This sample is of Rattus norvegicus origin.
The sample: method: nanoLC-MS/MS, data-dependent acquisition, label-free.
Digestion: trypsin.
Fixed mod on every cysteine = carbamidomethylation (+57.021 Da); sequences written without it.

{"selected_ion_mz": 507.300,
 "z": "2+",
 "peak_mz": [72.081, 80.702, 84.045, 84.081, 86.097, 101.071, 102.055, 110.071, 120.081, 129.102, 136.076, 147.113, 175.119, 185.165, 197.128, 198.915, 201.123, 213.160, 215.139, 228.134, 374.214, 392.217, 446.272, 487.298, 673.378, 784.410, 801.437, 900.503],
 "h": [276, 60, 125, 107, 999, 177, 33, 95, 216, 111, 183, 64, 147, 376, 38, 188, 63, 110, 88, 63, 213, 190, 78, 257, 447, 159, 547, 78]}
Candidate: IVQWLAQR
P(correct): 99%
Modified residues: none
Chemical formula: C47H76N14O11
Calculated monoisotopic mass: 1012.5818 Da
Bonds covered: 6 of 7
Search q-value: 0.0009
Peak annotations:
175.119: y1
374.214: y3
487.298: y4
673.378: y5
801.437: y6
900.503: y7
213.160: b2
784.410: y6-NH3
185.165: a2
228.134: VQ internal
72.081: immonium V
84.045: immonium Q-NH3
86.097: immonium L/I
101.071: immonium Q